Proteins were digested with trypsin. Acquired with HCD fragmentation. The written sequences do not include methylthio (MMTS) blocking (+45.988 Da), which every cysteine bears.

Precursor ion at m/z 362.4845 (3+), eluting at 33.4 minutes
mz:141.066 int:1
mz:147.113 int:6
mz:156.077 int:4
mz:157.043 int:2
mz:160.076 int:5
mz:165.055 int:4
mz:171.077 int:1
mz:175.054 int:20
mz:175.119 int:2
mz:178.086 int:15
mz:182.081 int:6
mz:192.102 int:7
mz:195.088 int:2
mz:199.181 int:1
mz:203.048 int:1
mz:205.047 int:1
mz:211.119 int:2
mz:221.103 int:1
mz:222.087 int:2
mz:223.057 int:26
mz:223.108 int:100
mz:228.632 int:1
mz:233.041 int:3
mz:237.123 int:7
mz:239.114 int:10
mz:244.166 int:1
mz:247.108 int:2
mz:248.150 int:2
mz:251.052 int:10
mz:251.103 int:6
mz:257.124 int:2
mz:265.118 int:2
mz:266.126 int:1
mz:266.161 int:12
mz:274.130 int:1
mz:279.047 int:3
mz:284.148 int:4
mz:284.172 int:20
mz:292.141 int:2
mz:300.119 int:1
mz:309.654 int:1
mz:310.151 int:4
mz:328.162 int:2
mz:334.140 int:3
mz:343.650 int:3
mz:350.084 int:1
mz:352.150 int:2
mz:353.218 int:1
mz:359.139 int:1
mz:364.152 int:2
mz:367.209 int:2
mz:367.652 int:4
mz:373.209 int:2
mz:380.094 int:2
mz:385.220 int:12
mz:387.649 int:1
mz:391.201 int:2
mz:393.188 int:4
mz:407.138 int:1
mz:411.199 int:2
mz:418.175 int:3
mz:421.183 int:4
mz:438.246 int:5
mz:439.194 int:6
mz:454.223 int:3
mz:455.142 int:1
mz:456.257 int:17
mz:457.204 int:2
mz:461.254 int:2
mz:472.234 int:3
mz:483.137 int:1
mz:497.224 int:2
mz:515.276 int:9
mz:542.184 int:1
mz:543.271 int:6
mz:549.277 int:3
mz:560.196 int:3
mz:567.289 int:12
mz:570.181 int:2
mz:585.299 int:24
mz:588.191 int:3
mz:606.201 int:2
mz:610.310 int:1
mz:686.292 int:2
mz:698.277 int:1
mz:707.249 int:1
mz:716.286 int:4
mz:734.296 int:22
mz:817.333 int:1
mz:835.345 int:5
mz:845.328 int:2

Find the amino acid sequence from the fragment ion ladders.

With m/z 362.4845 and charge 3+, the precursor has a neutral mass of 1084.432 Da.

y ions, from the C-terminus, starting at water plus a proton (19.018):
y1 147.113: +128.095 = K
y2 284.172: +137.059 = H
y3 385.220: +101.048 = T
y4 456.257: +71.037 = A
y5 585.299: +129.042 = E
y6 734.296: +148.997 = C(+45.99)
y7 835.345: +101.049 = T
Mass difference, last y ion to MH+: 250.09 = possibly S + Y

b series | from N-terminus | start H+ (1.007):
b2 251.103: +250.096 = possibly S + Y
b3 352.150: +101.047 = T

Result: [250.096 Da]TCEATHK, incomplete where a mass is shown.

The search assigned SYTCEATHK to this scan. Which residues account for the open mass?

The gap of 250.096 is SY, calculated 250.095.
The whole peptide comes to 1084.432 Da, against 1084.432 measured.

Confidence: 99%
Labelled peaks: 147.113: y1; 211.119: internal TH-CO; 221.103: internal TH-H2O; 223.057: internal TC-CO; 223.108: a2; 228.632: y4^2; 233.041: internal TC-H2O; 237.123: internal YT-CO; 239.114: internal TH; 247.108: internal YT-H2O; 251.052: internal TC; 251.103: b2; 265.118: internal YT; 266.161: y2-H2O; 279.047: internal CE; 284.148: y5-H2O^2; 284.172: y2; 292.141: internal ATH-H2O; 310.151: internal ATH; 334.140: b3-H2O; 350.084: internal CEA; 352.150: b3; 359.139: y6-NH3^2; 367.209: y3-H2O; 367.652: y6^2; 380.094: internal TCE; 385.220: y3; 418.175: y7^2; 438.246: y4-H2O; 439.194: internal EATH; 456.257: y4; 483.137: b4-H2O; 567.289: y5-H2O; 585.299: y5; 716.286: y6-H2O; 734.296: y6; 817.333: y7-H2O; 835.345: y7